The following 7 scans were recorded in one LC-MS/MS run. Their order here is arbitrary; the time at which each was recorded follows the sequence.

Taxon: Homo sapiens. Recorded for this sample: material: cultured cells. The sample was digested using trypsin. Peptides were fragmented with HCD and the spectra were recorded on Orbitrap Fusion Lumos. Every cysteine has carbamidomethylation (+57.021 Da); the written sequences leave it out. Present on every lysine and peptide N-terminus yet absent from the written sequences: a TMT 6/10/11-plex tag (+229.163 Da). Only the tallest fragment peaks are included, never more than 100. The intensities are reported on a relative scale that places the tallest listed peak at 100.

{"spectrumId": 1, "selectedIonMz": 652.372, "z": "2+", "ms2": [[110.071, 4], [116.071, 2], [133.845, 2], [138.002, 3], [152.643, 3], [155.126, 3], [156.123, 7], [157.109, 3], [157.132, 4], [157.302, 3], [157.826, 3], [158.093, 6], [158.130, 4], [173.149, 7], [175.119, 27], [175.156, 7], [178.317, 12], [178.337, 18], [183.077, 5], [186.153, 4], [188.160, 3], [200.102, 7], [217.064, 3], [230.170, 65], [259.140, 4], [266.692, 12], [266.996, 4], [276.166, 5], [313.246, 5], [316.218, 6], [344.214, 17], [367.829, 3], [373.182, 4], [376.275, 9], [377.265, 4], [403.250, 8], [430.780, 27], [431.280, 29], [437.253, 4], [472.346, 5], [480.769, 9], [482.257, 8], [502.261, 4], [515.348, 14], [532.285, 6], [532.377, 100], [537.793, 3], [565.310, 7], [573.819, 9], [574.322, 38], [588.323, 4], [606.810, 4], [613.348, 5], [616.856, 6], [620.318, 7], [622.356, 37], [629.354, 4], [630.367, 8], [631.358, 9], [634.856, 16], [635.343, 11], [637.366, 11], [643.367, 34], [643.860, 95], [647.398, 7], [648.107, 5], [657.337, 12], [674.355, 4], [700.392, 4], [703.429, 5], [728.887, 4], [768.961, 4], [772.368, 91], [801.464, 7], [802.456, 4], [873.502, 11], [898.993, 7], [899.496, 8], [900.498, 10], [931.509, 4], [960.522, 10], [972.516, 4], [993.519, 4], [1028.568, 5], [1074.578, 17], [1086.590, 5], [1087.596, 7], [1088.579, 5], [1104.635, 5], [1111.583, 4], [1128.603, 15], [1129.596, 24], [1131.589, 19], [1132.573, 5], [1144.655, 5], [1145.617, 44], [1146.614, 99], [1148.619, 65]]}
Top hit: NSPEDKR
ID confidence: 85%
Matched peaks: y1-H2O 157.109; y1-NH3 158.093; y1 175.119; cleaved tag 230.170; a1 316.218; b1 344.214; a2 403.250; y5++ 437.253; y6++ 480.769; y2-NH3 515.348; y2 532.377; b6++ 565.310; y3-NH3 630.367; prec-H2O++ 643.367; prec-NH3++ 643.860; y3 647.398; b4 657.337; b5 772.368; y5 873.502; y6 960.522
tR = 18.1 min

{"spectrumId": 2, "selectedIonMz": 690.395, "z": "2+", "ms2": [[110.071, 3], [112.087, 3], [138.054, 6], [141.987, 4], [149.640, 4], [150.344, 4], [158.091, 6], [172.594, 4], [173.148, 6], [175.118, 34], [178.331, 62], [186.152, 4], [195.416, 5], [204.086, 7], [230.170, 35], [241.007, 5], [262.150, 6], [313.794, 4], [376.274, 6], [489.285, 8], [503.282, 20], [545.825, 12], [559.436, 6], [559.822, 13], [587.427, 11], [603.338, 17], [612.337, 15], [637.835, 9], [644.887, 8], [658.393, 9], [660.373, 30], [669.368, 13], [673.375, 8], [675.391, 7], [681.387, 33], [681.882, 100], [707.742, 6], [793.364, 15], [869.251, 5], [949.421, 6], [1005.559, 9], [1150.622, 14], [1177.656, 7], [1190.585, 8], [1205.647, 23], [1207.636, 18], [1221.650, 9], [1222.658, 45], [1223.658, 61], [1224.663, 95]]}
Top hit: KGSCNLSR
ID confidence: 90%
Matched peaks: Imm-R-NH3 112.087; y1-NH3 158.091; y1 175.118; cleaved tag 230.170; y2 262.150; y4 489.285; b5++ 503.282; a1 559.436; b6++ 559.822; b1 587.427; b7++ 603.338; prec-H2O++ 681.387; prec-NH3++ 681.882; y7 793.364; b5 1005.559
tR = 20.7 min

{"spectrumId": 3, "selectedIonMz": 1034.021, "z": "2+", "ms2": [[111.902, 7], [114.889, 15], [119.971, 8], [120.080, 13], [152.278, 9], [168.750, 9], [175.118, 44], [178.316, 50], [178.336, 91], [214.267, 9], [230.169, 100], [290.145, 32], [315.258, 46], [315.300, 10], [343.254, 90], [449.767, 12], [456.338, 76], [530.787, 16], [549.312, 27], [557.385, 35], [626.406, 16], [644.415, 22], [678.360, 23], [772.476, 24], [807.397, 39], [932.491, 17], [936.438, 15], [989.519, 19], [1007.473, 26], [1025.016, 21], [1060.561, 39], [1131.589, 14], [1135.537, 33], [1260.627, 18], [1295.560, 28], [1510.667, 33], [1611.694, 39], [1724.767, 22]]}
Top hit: LLTSQCGAAEEEFVQR
ID confidence: 99%
Matched peaks: Imm-F 120.080; y1 175.118; cleaved tag 230.169; a1 315.258; b1 343.254; b2 456.338; y4 549.312; b3 557.385; b4-H2O 626.406; b4 644.415; y5 678.360; b5 772.476; y6 807.397; b6 932.491; y7 936.438; b7 989.519; y8 1007.473; prec-H2O++ 1025.016; b8 1060.561; b9 1131.589; y10 1135.537; b10 1260.627; y11 1295.560; y13 1510.667; y14 1611.694; y15 1724.767
tR = 60.1 min

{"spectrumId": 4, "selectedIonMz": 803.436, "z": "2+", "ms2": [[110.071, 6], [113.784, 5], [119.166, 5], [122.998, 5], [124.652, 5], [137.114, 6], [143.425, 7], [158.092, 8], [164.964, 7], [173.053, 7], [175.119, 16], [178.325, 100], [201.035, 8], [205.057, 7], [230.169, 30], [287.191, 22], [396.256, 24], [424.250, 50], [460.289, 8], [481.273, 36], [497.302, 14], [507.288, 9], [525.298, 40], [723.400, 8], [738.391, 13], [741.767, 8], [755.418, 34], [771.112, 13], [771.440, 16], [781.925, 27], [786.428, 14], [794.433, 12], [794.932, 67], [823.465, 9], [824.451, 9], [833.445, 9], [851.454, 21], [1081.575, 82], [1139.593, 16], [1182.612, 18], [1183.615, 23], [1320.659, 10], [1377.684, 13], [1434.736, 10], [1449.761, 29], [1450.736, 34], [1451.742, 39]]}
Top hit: GHTPTQPGALNQR
ID confidence: 99%
Matched peaks: Imm-H 110.071; y1-NH3 158.092; y1 175.119; cleaved tag 230.169; b1 287.191; a2 396.256; b2 424.250; a3 497.302; b3-H2O 507.288; b3 525.298; b5 723.400; y7-NH3 738.391; y7 755.418; prec-H2O++ 794.433; a6 823.465; b6-H2O 833.445; b6 851.454; y10 1081.575; y11 1182.612; y11 M+1 1183.615
tR = 21.8 min

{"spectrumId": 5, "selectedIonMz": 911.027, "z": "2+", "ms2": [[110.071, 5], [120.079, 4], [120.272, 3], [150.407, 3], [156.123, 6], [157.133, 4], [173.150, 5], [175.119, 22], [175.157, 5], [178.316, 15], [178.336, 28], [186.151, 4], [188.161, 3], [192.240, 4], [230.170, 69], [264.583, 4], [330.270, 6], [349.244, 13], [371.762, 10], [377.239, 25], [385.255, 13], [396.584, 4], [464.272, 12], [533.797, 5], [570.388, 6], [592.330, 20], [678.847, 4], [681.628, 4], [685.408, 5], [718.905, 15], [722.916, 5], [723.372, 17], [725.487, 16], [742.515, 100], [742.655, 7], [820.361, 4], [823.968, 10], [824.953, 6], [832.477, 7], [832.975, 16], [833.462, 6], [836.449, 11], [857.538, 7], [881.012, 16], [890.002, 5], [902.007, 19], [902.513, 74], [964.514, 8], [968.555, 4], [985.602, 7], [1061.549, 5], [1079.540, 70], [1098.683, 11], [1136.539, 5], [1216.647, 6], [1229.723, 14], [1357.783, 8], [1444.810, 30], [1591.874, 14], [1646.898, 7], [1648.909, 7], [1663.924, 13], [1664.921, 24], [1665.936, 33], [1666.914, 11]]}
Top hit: FSQMLQDKPLR
ID confidence: 99%
Matched peaks: Imm-F 120.079; y1 175.119; cleaved tag 230.170; a1 349.244; b1 377.239; y3 385.255; b2 464.272; b3 592.330; b8++ 718.905; y10++ 722.916; b4 723.372; y4-NH3 725.487; y4 742.515; b10++ 823.968; b5 836.449; y5 857.538; prec-NH3++ 902.513; b6 964.514; y6 985.602; b7 1079.540; y7 1098.683; y8 1229.723; y9 1357.783; y10 1444.810
tR = 56.5 min

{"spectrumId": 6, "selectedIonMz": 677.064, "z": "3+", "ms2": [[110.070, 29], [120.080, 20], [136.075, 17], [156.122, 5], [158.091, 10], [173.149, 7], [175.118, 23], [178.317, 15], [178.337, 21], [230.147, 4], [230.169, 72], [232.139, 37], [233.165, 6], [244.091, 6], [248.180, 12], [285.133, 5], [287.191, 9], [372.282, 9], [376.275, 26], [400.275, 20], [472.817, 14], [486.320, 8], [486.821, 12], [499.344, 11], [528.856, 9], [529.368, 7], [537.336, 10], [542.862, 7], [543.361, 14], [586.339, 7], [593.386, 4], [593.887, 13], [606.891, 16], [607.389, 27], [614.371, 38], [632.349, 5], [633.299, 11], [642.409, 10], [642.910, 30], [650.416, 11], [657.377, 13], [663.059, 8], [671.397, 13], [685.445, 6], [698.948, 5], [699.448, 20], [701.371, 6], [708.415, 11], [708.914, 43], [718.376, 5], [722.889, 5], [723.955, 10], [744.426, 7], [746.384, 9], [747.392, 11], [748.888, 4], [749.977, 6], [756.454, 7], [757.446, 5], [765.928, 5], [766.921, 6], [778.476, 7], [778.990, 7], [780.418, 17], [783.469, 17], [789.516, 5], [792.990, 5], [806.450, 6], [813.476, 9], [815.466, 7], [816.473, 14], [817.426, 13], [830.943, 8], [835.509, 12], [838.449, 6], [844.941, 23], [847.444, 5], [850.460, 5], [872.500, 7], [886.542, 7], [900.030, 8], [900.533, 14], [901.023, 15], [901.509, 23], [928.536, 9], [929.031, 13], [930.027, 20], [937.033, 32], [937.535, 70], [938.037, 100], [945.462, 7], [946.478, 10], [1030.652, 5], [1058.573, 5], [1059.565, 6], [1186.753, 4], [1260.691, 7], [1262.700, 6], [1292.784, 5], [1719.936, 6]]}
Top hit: GLVDKLQALTGNEGR
ID confidence: 99%
Matched peaks: y1-NH3 158.091; y1 175.118; cleaved tag 230.169; y2 232.139; b1 287.191; a2 372.282; b2 400.275; b5++ 486.320; b3 499.344; b6++ 542.862; b7++ 606.891; b4 614.371; y6 633.299; b8++ 642.409; prec-NH3+++ 671.397; internal LVDK 685.445; b9++ 698.948; y11++ 708.415; y7 746.384; y12++ 765.928; y13-H2O++ 806.450; y13++ 815.466; y8 817.426; y9 945.462; y10 1058.573
tR = 70.4 min

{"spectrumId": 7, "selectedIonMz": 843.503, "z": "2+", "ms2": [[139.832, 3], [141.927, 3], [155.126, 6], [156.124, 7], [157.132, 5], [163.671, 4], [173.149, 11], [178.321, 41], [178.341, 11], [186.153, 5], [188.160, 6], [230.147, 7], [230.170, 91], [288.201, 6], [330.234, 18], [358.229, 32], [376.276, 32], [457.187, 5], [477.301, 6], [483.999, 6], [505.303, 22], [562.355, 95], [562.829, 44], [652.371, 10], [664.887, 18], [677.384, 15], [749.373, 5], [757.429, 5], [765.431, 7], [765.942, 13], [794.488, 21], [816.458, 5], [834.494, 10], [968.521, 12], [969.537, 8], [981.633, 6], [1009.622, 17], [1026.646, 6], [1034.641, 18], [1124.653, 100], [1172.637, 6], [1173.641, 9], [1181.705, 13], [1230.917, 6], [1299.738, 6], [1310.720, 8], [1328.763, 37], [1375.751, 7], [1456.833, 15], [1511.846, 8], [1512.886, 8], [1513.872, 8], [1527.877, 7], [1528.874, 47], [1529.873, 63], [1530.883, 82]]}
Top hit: QFFKDWK
ID confidence: 99%
Matched peaks: cleaved tag 230.170; a1 330.234; b1 358.229; y1 376.276; a2 477.301; b2 505.303; y2 562.355; b5++ 562.829; b3 652.371; y6++ 664.887; y3 677.384; prec-H2O++ 834.494; a4 981.633; b4 1009.622; y4 1034.641; b5 1124.653; y5 1181.705; b6 1310.720; y6 1328.763
tR = 57.3 min